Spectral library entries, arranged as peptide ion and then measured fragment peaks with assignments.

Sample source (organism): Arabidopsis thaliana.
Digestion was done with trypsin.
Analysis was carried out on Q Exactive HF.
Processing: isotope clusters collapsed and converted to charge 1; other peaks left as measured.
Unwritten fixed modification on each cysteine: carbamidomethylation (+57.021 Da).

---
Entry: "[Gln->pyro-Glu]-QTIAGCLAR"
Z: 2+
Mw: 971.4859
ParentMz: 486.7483
masses: [70.066,72.081,84.081,86.097,110.072,120.081,129.103,130.086,136.075,147.113,173.128,175.119,187.144,192.033,199.181,201.123,226.119,227.175,243.145,244.130,246.156,248.160,261.156,280.166,298.176,308.160,326.171,341.219,359.239,361.245,374.241,519.270,576.292,647.331,648.320,747.393,773.479,860.503,972.512,1140.506]
heights: [1008,1337,1022,9999,401,2519,1540,590,443,1362,914,798,573,355,3073,610,514,1488,367,719,519,629,4328,422,518,1316,945,622,542,496,381,586,3955,2304,930,837,387,618,2466,377]
label: [null,null,null,"imm. L/I",null,null,null,null,null,null,null,"y1",null,null,null,null,null,null,null,null,"y2",null,null,null,"a3","b3-H2O","b3",null,"y3",null,null,"y4","y5","y6",null,null,null,null,null,null]
Certainty: secure, 99%